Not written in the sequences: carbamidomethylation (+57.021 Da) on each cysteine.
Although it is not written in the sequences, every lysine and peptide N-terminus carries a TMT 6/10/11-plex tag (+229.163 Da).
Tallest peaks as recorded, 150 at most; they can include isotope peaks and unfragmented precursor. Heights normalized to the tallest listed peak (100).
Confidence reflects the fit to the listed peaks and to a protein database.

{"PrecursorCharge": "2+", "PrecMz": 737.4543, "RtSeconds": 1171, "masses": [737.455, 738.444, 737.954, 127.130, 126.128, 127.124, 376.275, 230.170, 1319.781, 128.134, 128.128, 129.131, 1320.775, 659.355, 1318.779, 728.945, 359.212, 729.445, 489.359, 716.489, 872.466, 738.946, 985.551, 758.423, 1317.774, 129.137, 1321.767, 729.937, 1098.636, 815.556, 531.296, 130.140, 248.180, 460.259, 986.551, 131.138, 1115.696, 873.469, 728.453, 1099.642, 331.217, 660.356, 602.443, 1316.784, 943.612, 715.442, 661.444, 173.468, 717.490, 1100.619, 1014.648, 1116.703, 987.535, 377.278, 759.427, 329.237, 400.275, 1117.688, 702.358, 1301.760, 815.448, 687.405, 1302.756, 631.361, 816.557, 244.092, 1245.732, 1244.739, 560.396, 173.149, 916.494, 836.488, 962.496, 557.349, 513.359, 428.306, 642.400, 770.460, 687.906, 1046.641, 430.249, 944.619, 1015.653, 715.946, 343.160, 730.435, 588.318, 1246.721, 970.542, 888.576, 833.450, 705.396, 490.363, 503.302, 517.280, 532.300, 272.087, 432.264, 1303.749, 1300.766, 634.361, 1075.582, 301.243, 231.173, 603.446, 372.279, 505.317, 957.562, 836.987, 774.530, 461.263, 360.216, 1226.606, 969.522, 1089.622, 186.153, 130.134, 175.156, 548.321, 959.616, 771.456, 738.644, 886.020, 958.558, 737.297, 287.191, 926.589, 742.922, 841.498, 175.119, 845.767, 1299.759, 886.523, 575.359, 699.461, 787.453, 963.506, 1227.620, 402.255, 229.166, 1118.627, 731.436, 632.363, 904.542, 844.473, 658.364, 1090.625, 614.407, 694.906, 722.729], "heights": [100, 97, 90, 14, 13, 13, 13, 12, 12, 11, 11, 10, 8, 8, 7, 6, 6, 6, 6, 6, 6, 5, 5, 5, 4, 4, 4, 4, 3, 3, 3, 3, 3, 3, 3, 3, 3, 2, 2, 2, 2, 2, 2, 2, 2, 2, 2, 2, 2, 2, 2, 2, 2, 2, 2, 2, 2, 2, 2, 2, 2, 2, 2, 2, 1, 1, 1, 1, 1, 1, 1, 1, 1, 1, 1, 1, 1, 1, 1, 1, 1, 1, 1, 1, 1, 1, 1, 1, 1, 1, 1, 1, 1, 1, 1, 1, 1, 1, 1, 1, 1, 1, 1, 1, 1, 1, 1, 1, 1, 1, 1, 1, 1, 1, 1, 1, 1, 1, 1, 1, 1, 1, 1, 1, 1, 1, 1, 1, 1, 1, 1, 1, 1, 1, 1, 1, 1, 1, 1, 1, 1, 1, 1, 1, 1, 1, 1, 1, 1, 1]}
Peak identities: 126.128 (reporter); 127.124 (reporter); 127.130 (reporter); 128.128 (reporter); 128.134 (reporter); 129.131 (reporter); 129.137 (reporter); 130.134 (reporter); 130.140 (reporter); 131.138 (reporter); 230.170 (cleaved tag); 231.173 (cleaved tag isotope); 331.217 (a1); 359.212 (b1); 360.216 (b1 isotope); 376.275 (y1); 377.278 (y1 isotope); 432.264 (a2); 460.259 (b2); 461.263 (b2 isotope); 489.359 (y2); 490.363 (y2 isotope); 503.302 (a3); 531.296 (b3); 532.300 (b3 isotope); 602.443 (y3); 603.446 (y3 isotope); 631.361 (a4); 632.363 (a4 isotope); 659.355 (b4); 660.356 (b4 isotope); 699.461 (y4-17); 716.489 (y4); 717.490 (y4 isotope); 728.453 (p-18^2); 728.945 (p-17^2); 729.445 (p-17^2 isotope); 737.455 (p^2); 737.954 (p^2 isotope); 758.423 (b5); 759.427 (b5 isotope); 815.556 (y5); 816.557 (y5 isotope); 844.473 (a6); 872.466 (b6); 873.469 (b6 isotope); 926.589 (y6-17); 943.612 (y6); 944.619 (y6 isotope); 985.551 (b7); 986.551 (b7 isotope); 1014.648 (y7); 1015.653 (y7 isotope); 1098.636 (b8); 1099.642 (b8 isotope); 1115.696 (y8); 1116.703 (y8 isotope)
Candidate: ETAQVNLIK 99%
Molecular formula: C60[13C]8H118N14[15N]2O19
Calculated monoisotopic mass: 1472.8968 Da
Mass error: -1.9 ppm
Share of listed intensity explained: 65%
Backbone bonds with an ion: 8 of 8
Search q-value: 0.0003
Organism: Chaetomium thermophilum
Order taken from the database: none
Likely also present: EASANLTALK [z=2] - 430.249 (b2); 517.280 (b3); 560.396 (y3); 588.318 (b4); 661.444 (y4); 702.358 (b5); 774.530 (y5); 815.448 (b6); 888.576 (y6); 916.494 (b7); 987.535 (b8); 1046.641 (y8); 1100.619 (b9)

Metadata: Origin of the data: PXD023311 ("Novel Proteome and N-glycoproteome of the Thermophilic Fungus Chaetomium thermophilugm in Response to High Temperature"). The sample is from Thermochaetoides thermophila. Proteolytic enzyme: trypsin. Spectra from Q Exactive Plus, fragmentation method HCD.